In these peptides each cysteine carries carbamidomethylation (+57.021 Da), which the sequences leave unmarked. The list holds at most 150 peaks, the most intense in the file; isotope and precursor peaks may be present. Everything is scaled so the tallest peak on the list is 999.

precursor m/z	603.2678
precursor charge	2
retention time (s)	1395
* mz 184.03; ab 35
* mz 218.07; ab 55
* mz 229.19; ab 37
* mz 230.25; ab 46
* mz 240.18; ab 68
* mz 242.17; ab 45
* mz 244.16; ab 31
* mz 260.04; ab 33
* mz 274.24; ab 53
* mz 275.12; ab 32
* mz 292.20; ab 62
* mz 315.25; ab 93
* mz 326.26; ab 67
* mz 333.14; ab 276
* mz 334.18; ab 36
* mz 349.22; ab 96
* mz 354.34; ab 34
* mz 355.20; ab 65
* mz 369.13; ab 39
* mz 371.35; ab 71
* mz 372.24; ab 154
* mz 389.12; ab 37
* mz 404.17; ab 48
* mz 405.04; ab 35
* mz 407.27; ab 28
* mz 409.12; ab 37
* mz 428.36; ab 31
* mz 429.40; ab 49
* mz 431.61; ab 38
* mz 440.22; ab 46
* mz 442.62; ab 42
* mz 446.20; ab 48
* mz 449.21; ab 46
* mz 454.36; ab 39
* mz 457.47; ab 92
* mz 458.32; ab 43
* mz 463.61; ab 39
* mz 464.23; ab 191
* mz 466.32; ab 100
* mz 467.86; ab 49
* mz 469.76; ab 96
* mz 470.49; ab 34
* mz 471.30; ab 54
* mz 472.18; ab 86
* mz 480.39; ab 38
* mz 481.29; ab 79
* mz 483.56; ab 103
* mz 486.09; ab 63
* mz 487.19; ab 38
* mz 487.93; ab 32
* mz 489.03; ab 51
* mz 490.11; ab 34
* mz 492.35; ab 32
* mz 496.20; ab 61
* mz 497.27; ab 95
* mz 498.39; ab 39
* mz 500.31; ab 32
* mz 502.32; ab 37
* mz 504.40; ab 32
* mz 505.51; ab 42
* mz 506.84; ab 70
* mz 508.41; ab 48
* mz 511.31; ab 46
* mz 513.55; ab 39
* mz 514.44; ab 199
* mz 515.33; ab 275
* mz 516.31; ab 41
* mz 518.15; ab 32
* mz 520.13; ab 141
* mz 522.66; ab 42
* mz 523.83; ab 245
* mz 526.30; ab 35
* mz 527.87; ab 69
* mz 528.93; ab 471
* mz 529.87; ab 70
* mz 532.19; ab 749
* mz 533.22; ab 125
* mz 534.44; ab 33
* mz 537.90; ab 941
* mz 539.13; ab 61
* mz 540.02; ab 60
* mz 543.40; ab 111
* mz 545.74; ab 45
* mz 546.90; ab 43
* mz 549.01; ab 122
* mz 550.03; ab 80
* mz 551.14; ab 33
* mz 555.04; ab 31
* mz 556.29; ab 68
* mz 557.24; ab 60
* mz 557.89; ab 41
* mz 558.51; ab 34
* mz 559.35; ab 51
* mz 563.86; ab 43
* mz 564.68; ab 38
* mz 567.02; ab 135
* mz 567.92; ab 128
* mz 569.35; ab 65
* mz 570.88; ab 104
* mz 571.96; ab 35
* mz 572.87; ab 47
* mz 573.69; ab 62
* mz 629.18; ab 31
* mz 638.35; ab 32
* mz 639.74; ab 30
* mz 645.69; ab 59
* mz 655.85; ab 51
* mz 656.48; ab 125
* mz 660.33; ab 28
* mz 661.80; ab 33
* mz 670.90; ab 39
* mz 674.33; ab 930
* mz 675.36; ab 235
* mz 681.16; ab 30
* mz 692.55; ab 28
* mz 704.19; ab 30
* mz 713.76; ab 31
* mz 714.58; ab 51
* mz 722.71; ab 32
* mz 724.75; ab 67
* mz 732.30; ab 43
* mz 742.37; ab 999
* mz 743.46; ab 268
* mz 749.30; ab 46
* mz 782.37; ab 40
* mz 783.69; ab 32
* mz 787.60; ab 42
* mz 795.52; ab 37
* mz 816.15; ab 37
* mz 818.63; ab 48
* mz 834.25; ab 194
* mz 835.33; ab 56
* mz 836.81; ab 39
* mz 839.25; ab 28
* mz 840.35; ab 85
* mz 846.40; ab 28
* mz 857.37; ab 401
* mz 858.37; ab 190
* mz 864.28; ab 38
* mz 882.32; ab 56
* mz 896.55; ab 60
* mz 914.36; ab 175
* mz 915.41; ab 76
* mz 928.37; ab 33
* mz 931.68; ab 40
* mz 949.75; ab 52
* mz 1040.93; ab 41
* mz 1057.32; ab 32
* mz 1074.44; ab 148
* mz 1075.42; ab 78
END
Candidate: KQDCPIDGCL - very strong
PTMs: only the fixed ones
Molecular formula: C48H80N14O18S2
Precursor error: -0.5 ppm
Bonds covered: 7 of 9
Order not fixed by the main ion series: K1-D3
Annotated peaks: 742.37 b6, 537.90 b9++, 674.33 y6, 532.19 b4, 857.37 b7, 515.33 b4-NH3, 743.46 b6 iso1, 675.36 y6 iso1, 834.25 y7, 464.23 y4, 858.37 b7 iso1, 914.36 b8, 372.24 b3, 1074.44 b9, 533.22 b4 iso1, 349.22 y3, 315.25 b5++, 840.35 b7-NH3, 1075.42 b9 iso1, 915.41 b8 iso1, 240.18 b2-NH3, 355.20 b3-NH3, 292.20 y2, 835.33 y7 iso1, 446.20 y4-H2O, 516.31 b4-NH3 iso1, 229.19 a2, 629.18 b5

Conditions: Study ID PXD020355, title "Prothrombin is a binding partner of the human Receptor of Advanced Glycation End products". This one is from Homo sapiens. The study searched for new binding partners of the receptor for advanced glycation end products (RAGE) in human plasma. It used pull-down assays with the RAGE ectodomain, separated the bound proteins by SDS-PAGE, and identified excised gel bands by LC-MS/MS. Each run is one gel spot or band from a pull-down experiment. The sample: material: plasma; extract: pull-down eluate, SDS-PAGE gel band, trypsin and chymotrypsin in-gel digest; fraction: gel spot 35. enzyme=chymotrypsin. Instrument = LTQ Orbitrap; fragmentation = CID. Low-resolution MS/MS; allow 0.5 m/z on fragment masses.